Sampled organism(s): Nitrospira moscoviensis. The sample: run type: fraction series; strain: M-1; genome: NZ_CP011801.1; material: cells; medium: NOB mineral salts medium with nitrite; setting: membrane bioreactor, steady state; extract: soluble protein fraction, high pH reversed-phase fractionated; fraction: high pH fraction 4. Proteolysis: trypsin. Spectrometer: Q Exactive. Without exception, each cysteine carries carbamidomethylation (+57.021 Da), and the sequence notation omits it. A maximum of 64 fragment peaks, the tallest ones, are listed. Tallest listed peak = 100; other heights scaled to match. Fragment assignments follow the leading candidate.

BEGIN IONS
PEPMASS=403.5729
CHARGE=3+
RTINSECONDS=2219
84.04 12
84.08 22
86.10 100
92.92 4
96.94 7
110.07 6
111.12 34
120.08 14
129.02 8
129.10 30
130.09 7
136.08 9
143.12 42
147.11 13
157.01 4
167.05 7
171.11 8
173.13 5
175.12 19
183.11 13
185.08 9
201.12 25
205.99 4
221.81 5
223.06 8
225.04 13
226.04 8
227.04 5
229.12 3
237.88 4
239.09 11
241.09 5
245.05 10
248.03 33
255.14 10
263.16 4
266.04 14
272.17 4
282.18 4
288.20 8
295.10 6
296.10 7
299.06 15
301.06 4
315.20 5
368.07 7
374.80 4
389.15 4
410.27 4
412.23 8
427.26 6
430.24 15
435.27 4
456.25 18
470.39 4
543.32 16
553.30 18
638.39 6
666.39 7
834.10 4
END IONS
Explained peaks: y1 at 175.12; y2 at 272.17; y4 at 430.24; y5 at 543.32; b4 at 456.25; b5 at 553.30; b6 at 666.39; y2-NH3 at 255.14; y4-H2O at 412.23; y5-H2O^2 at 263.16; y6-H2O at 638.39; immonium L/I at 86.10
Match: ARLDPILGTPR (0.99)
Molecular formula: C53H93N17O15 | Theoretical neutral mass: 1207.7037 Da | Error: -5.6 ppm | Share of listed intensity explained: 31% | From protein: Nucleotidyl transferase AbiEii/AbiGii toxin family protein (NITMOv2_3122, A0A0K2GEZ1) | Protein positions: 87-97 | Precursor neutral mass: 1207.697 Da | Order not fixed by the main ion series: A1-D4, G8-T9